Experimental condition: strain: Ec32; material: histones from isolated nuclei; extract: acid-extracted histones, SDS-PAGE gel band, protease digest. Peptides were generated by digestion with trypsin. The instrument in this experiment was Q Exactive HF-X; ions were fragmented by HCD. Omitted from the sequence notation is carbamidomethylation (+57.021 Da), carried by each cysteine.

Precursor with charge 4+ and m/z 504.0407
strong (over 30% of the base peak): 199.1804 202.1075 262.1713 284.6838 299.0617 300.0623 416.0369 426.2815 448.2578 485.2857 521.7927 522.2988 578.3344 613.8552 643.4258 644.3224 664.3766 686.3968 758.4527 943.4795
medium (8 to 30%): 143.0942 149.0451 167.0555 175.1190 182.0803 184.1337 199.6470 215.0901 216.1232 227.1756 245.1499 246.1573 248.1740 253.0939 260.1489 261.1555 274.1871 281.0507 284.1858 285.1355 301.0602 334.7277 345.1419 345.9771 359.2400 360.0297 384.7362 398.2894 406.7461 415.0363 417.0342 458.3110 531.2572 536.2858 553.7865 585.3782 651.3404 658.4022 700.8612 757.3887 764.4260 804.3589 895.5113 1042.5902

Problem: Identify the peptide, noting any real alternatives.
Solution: VRGLPYTALFHDGKVIAR [very strong, 99%]

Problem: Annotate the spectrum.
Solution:
- y1, 175.1190
- y2, 246.1573
- y3, 359.2400
- y4, 458.3110
- y6, 643.4258
- y7, 758.4527
- y8, 895.5113
- y8 2+, 448.2578
- y9, 1042.5902
- y9 2+, 521.7927
- y10 2+, 578.3344
- y11 2+, 613.8552
- y12 2+, 664.3766
- b4, 426.2815
- b5 2+, 262.1713
- b6, 686.3968
- a4, 398.2894
- a6, 658.4022
- y9 2+ isotope, 522.2988

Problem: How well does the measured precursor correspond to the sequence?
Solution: Compared with the calculated m/z (504.0403), the error amounts to +0.9 ppm.

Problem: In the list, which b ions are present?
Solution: b4, b5 and b6.

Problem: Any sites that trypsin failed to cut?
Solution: n = 2; after R2 and K14.

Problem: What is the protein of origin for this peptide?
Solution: Thioredoxin-like protein (Esi_0298_0021, D7FVS1), residues 121 to 138.